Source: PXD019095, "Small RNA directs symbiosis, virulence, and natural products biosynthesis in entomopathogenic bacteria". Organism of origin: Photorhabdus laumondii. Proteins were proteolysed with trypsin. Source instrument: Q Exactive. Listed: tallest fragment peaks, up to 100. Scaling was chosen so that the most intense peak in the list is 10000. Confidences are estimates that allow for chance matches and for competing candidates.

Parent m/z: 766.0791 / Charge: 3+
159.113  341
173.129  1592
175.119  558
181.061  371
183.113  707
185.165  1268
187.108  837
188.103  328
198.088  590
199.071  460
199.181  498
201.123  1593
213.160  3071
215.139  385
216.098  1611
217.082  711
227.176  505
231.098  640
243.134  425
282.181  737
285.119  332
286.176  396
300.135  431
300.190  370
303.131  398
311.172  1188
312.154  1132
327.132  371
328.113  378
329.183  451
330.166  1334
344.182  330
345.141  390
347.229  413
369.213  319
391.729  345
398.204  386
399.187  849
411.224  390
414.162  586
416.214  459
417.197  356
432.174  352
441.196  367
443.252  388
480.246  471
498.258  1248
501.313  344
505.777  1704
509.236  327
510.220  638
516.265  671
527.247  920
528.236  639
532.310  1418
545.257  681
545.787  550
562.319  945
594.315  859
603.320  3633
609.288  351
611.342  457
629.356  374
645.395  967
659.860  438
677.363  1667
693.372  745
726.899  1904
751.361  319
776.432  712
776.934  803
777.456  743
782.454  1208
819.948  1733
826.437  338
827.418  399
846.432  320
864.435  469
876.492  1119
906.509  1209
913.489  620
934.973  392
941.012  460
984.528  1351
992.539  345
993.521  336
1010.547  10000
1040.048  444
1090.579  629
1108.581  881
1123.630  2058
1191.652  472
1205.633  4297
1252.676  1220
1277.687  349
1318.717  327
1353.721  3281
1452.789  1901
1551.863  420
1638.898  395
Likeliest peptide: LSQSELSVVTELPMHLGQSIK [99%]
Mods: none
Formula: C100H170N26O33S
Theoretical neutral mass: 2295.2144 Da
Error: +0.5 ppm
Matched intensity: 67%
Cleavages seen: 16 of 20
Order not fixed by the main ion series: L1-S2, G17-Q18, S19-K21
Peak annotations: 1010.547 = y9, 1353.721 = y12, 1123.630 = y10, 726.899 = y13 2+, 1452.789 = y13, 819.948 = y15 2+, 505.777 = y9 2+, 677.363 = y12 2+, 216.098 = internal SQ, 201.123 = b2, 173.129 = a2, 532.310 = y5, 984.528 = y18 2+, 330.166 = internal SEL, 1252.676 = y11, 782.454 = y7, 311.172 = b3-H2O, 312.154 = b3-NH3, 876.492 = y16 2+, 645.395 = y6, 562.319 = y10 2+, 527.247 = b5-H2O, 399.187 = b4-NH3, 187.108 = internal SV, 776.934 = y14 2+ M+1, 282.181 = internal LSV-H2O, 776.432 = y14 2+, 217.082 = internal SE, 183.113 = b2-H2O, 545.257 = b5, 231.098 = internal TE, 528.236 = b5-NH3, 913.489 = y8, 198.088 = internal SQ-H2O, 199.071 = internal SE-H2O, 941.012 = y17 2+, 416.214 = b4, 329.183 = b3, 1040.048 = y19-NH3 2+, 243.134 = internal EL, 1551.863 = y14, 347.229 = y3, 827.418 = b8-NH3, 303.131 = internal SQS, 286.176 = internal SVV, 1638.898 = y15, 345.141 = internal QSE, 443.252 = internal VTEL, 398.204 = b4-H2O, 215.139 = internal EL-CO, 327.132 = internal QSE-H2O, 300.190 = internal LSV, 417.197 = internal SELS, 432.174 = internal SQSE, 992.539 = y9-H2O, 391.729 = y7 2+, 159.113 = internal SV-CO, 993.521 = y9-NH3, 285.119 = internal SQS-H2O, 344.182 = internal TEL, 188.103 = internal SQ-CO